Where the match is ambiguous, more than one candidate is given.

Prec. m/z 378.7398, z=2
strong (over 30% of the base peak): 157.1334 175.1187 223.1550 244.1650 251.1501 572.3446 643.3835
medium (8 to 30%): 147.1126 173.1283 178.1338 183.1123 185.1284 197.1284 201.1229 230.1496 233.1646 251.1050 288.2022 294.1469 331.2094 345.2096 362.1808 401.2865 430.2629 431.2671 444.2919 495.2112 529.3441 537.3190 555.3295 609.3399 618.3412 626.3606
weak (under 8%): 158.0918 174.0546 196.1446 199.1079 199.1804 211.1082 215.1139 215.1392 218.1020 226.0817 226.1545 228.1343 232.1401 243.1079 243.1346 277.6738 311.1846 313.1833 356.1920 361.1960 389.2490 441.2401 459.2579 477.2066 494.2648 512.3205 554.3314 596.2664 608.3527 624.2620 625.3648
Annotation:
175.1187  y1 +R
232.1401  y2 +G
331.2094  y3 +V
444.2919  y4 +L
572.3446  y5 +Q
643.3835  y6 +A
185.1284  b2 +LA
313.1833  b3 +Q
158.0918  y1-NH3
215.1139  y2-NH3
555.3295  y5-NH3
626.3606  y6-NH3
157.1334  a2
Rank 1: LAQLVGR
Match confidence: almost certain
Mods: none
Elemental formula: C33H61N11O9
Calculated mass: 755.4654 Da
Cleavages seen: 6 of 6
Observed mass: 755.465 Da

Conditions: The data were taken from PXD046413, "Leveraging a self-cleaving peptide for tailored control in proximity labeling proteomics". This one is from Homo sapiens. Recorded for this sample: material: cells; extract: streptavidin pull-down of biotinylated proteins. The proteins underwent trypsin digestion. Source instrument: Q Exactive HF. The software merged each recognised isotope cluster into one peak at charge 1.